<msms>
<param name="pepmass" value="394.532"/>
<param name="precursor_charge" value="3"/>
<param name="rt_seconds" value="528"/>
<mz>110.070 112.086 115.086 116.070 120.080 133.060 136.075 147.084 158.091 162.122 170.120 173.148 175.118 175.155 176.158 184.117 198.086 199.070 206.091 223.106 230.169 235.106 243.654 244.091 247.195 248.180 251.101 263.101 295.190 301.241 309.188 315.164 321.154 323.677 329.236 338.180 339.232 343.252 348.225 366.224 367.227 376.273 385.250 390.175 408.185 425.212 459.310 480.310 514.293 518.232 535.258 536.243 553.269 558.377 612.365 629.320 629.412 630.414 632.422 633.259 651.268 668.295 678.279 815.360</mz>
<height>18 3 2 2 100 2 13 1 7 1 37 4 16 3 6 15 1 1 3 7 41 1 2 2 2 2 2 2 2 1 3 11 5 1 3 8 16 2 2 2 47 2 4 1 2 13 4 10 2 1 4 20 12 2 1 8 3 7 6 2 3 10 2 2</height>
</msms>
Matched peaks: {"110.070": "imm H", "112.086": "imm R-17", "120.080": "imm F", "136.075": "imm Y", "158.091": "y1-17", "175.118": "y1", "184.117": "b1^2", "223.106": "internal-SY-28", "230.169": "intact tag", "235.106": "internal-FD-28", "244.091": "internal-DQ", "251.101": "internal-SY", "263.101": "internal-FD", "315.164": "b3^2", "321.154": "y2-17", "338.180": "y2", "339.232": "a1", "367.227": "b1", "408.185": "y6^2", "425.212": "y3", "514.293": "b2", "535.258": "y4-18", "536.243": "y4-17", "553.269": "y4", "629.320": "b3", "651.268": "y5-17", "668.295": "y5", "815.360": "y6"}
Best candidate: (tmt)-HFDQSYR
Confidence: 0.99
Mods: a TMT 6/10/11-plex tag on the N-terminus
Calculated mass: 1180.5828 Da
Matched intensity: 75%
Bond coverage: 6 of 6
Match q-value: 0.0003

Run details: The peptides result from digestion with trypsin. Fragmented by HCD.